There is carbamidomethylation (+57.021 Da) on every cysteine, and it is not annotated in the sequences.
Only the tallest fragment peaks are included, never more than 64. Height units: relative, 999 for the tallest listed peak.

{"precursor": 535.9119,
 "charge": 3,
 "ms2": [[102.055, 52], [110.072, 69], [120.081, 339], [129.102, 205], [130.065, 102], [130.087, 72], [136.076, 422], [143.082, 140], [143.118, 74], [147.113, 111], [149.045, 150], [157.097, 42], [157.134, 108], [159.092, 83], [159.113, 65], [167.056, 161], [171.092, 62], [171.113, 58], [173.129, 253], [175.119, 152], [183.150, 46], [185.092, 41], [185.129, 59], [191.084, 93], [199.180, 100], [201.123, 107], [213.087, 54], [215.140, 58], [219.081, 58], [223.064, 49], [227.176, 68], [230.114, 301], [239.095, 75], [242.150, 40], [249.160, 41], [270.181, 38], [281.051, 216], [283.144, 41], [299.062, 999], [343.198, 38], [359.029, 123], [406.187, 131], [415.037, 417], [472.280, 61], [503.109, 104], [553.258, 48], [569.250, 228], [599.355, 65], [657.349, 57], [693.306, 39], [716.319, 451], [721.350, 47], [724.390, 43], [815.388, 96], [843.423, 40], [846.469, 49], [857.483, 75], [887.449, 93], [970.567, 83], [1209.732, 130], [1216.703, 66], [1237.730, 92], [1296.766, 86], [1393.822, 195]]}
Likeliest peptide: SLTSEDSAVYFCAR
P(correct): 0.90
Next best: none close
PTMs: only the fixed ones | Elemental formula: C68H104N18O25S | Calculated monoisotopic mass: 1604.7141 Da | Error: -0.1 ppm | Backbone bonds with an ion: 6 of 13 | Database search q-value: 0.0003 | Neutral mass: 1604.714 Da | Order not fixed by the main ion series: S1-L2, T3-A8, C12-A13
Annotation: y1 (175.119), y3 (406.187), y4 (553.258), y5 (716.319), y6 (815.388), b2 (201.123), a2 (173.129), immonium E (102.055), immonium F (120.081), immonium Y (136.076)

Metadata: The sample is from Mus musculus. Protease: trypsin. Fragments with a clear isotope pattern were recalculated as singly charged ions.